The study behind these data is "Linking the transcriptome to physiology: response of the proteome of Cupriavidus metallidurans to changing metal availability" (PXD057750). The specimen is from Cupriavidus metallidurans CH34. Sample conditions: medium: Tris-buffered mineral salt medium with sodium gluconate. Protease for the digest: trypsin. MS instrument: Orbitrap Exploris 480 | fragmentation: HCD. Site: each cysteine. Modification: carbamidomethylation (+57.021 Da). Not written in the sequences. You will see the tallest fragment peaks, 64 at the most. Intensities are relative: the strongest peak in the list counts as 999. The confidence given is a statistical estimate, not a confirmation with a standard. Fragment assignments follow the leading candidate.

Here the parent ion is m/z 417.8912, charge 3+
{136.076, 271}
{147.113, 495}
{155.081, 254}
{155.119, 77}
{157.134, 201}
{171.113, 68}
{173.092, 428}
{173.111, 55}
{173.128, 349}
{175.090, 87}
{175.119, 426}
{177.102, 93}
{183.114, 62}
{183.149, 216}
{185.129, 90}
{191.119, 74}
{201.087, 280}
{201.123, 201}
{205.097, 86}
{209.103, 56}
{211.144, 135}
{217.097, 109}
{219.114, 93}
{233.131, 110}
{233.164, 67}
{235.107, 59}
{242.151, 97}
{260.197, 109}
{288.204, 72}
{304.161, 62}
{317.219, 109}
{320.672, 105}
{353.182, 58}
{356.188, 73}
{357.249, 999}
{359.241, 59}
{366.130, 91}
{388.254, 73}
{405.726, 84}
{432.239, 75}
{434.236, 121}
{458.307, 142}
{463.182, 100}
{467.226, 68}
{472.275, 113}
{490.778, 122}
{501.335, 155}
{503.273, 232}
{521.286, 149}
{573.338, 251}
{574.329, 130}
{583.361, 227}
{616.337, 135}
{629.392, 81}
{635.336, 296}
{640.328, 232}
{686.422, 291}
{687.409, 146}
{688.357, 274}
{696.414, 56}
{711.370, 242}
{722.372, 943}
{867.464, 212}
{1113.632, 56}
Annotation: {"175.119": "y(1) +R", "432.239": "y(3) +WA", "503.273": "y(4) +A", "640.328": "y(5) +H", "320.672": "y(5) 2+", "711.370": "y(6) +A", "356.188": "y(6) 2+", "405.726": "y(7) 2+ +V", "867.464": "y(8) +G", "434.236": "y(8) 2+", "490.778": "y(9) 2+ +L", "201.087": "b(2) +AE", "173.092": "a(2)", "242.151": "int(ALG)"}
Top candidate: AEALGVAHAWAR
Chance of being right: 0.99
Mods: none
Molecular formula: C56H86N18O15
Precursor neutral mass: 1250.652 Da